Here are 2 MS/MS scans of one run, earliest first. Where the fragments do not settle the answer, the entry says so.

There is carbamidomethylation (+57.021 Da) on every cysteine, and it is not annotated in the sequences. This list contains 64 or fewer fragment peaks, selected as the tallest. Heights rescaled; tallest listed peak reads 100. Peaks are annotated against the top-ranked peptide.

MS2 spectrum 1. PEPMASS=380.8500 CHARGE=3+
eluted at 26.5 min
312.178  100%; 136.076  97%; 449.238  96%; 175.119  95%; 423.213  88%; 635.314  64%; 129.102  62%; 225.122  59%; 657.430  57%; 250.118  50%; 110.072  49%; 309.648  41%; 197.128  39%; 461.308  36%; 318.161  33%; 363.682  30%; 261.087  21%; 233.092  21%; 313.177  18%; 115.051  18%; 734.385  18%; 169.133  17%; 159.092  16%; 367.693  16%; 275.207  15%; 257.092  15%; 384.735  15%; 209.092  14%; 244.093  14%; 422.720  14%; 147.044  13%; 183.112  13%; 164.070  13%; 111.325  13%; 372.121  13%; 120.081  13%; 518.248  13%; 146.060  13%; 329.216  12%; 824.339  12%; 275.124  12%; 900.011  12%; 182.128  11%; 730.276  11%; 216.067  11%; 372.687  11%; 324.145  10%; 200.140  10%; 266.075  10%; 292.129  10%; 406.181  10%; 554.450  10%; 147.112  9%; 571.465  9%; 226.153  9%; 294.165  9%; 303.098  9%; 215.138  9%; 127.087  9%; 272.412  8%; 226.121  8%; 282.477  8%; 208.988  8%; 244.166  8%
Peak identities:
| m/z | ion |
|---|---|
| 175.119 | y1+ +R |
| 312.178 | y2+ +H |
| 449.238 | y3+ +H |
| 225.122 | y3++ |
| 635.314 | y4+ +W |
| 318.161 | y4++ |
| 734.385 | y5+ +V |
| 367.693 | y5++ |
| 294.165 | y2-H2O+ |
| 309.648 | y4-NH3++ |
| 261.087 | b2-NH3+ |
| 406.181 | b6-H2O++ |
| 250.118 | a2+ |
| 275.124 | internal HH |
| 324.145 | internal WH |
| 423.213 | internal VWH |
| 110.072 | imm H |
| 136.076 | imm Y |
| 159.092 | imm W |
Sequence: NYQ[+0.9840]VWHHR (0.60); else N[+0.9840]YQVWHHR (0.35)
The doubt is over which residue is modified.
Observed mass: 1139.528 Da

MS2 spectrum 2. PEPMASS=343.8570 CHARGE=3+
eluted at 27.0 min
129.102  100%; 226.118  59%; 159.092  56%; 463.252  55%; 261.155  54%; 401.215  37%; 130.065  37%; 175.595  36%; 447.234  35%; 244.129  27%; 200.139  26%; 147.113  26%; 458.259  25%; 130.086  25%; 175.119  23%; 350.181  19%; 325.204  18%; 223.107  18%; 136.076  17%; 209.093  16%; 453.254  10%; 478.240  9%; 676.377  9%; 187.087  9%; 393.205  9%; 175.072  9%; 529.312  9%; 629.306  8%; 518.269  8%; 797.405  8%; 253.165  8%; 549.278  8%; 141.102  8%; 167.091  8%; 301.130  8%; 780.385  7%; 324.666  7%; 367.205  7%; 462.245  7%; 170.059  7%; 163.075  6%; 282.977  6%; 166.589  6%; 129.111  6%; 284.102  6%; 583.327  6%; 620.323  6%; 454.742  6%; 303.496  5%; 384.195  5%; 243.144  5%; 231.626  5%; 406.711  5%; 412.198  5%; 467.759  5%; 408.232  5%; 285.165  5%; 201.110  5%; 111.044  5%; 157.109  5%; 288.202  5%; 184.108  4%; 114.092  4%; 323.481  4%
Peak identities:
| m/z | ion |
|---|---|
| 147.113 | y1+ +K |
| 261.155 | y2+ +N |
| 447.234 | y3+ +W |
| 518.269 | y4+ +A |
| 458.259 | y7++ +LRQ |
| 583.327 | b5+ |
| 129.102 | y1-H2O+ |
| 130.086 | y1-NH3+ |
| 243.144 | y2-H2O+ |
| 244.129 | y2-NH3+ |
| 629.306 | y5-NH3+ |
| 393.205 | y6-NH3++ |
| 367.205 | b3-NH3+ |
| 184.108 | b3-NH3++ |
| 200.139 | a2+ |
| 159.092 | imm W |
Sequence: NLRQAWNK (0.99)
Share of listed intensity explained: 42% | Backbone bonds with an ion: 5 of 7 | Observed mass: 1028.549 Da

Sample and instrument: organism=Homo sapiens. Peptides were generated by digestion with trypsin. MS/MS fragmentation: HCD.